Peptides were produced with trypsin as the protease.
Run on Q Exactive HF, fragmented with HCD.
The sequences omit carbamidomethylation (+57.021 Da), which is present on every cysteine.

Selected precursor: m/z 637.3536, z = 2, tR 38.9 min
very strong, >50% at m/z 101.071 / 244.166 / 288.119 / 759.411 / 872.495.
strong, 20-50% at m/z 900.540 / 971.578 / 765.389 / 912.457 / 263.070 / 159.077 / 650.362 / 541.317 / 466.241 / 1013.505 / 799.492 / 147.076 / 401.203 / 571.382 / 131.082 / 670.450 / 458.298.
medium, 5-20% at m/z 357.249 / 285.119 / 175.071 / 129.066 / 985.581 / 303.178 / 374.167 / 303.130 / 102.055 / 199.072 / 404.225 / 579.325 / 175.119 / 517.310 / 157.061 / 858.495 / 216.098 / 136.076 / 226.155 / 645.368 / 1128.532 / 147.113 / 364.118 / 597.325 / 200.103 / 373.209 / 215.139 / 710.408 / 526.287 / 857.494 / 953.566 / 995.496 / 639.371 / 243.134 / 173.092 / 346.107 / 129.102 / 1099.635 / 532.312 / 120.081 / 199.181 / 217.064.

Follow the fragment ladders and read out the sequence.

Precursor at m/z 637.3536 and 2+, hence neutral mass 1272.693 Da.

The y series goes from the C-terminus, and its starting value is water plus a proton (19.018):
y1 147.113: +128.095 = K
y2 244.166: +97.053 = P
y3 357.249: +113.083 = L/I
y4 458.298: +101.049 = T
y5 571.382: +113.084 = L/I
y6 670.450: +99.068 = V
y7 799.492: +129.042 = E
y8 900.540: +101.048 = T
y9 971.578: +71.038 = A
y10 1099.635: +128.057 = Q
Whole peptide (MH+) minus the last y ion: 174.06 = perhaps S + S

b-ion series, N-terminus onward, starting at 1.007 (a proton):
b2 175.071: +174.064 = perhaps S + S
b3 303.130: +128.059 = Q
b4 374.167: +71.037 = A

So far the sequence reads [174.064 Da]QATEVLTLPK, with masses in place of the unread parts. Any L could be I.

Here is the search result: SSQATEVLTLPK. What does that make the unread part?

The gap of 174.064 is SS, calculated 174.064.
Its calculated mass is 1272.693 Da, and the precursor gives 1272.693.

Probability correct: 99%
Fragment ions:
101.071	Imm-Q
102.055	Imm-E
129.102	y1-H2O
147.076	a2
147.113	y1
157.061	b2-H2O
175.071	b2
226.155	y2-H2O
244.166	y2
285.119	b3-H2O
303.130	b3
357.249	y3
374.167	b4
401.203	int ATEV
458.298	y4
541.317	y10-H2O^2
571.382	y5
670.450	y6
799.492	y7
900.540	y8
953.566	y9-H2O
971.578	y9
1099.635	y10
Another precursor seems to contribute: M(ox)DTFDAIYQR (2+, m/z 638.29): y1 175.119, b2 263.070, y2 303.178, b3 364.118, y3 466.241, y4 579.325, y5 650.362, y6 765.389, y7 912.457, y8 1013.505, y9 1128.532